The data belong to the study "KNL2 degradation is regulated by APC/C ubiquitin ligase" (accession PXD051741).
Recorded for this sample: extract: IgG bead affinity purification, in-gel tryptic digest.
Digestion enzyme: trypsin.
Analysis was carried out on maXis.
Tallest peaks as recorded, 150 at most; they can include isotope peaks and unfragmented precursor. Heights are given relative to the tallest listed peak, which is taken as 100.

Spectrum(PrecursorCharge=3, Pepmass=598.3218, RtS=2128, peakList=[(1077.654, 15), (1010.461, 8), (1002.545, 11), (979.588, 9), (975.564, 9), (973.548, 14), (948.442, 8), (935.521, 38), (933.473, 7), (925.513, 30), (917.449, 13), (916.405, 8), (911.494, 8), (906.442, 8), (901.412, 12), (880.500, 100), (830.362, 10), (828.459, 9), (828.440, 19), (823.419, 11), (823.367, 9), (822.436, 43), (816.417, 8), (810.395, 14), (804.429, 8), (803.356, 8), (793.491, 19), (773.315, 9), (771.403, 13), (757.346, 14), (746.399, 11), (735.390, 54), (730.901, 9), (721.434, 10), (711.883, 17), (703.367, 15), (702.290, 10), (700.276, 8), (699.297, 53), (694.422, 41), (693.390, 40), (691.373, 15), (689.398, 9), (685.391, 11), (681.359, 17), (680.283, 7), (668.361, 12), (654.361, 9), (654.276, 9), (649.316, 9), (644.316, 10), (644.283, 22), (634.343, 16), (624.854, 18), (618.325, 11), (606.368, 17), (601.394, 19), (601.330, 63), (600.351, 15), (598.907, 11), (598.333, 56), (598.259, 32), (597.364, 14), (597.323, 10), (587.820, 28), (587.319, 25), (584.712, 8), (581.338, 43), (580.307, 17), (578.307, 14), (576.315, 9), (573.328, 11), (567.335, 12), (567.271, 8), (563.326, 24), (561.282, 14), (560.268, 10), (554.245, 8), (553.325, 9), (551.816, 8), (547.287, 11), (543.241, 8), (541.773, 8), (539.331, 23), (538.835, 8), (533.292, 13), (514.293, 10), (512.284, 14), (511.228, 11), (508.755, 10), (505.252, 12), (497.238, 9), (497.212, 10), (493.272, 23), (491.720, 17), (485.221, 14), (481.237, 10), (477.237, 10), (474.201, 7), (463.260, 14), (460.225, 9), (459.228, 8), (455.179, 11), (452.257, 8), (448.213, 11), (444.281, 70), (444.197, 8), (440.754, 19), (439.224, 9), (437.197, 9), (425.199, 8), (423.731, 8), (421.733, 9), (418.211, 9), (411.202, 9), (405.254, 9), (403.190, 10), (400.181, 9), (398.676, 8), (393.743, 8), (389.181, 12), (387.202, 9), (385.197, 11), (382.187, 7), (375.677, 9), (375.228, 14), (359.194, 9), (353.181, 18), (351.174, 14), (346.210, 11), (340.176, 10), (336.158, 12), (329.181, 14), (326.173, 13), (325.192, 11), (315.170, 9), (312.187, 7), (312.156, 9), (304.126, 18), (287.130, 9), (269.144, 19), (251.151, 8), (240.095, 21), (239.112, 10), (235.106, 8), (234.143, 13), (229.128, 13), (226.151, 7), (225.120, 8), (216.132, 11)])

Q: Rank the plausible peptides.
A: QLESSDGPVSVLHPLSK, 0.99

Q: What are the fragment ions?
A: 216.132 (y2-H2O) | 225.120 (b2-NH3) | 234.143 (y2) | 353.181 (b3-H2O) | 444.281 (y4) | 563.326 (y5-H2O) | 567.335 (y11²⁺) | 581.338 (y5) | 624.854 (y12²⁺) | 668.361 (y13²⁺) | 694.422 (y6) | 699.297 (b7-H2O) | 700.276 (b7-NH3) | 703.367 (y14-NH3²⁺) | 711.883 (y14²⁺) | 771.403 (b15-H2O²⁺) | 793.491 (y7) | 979.588 (y9)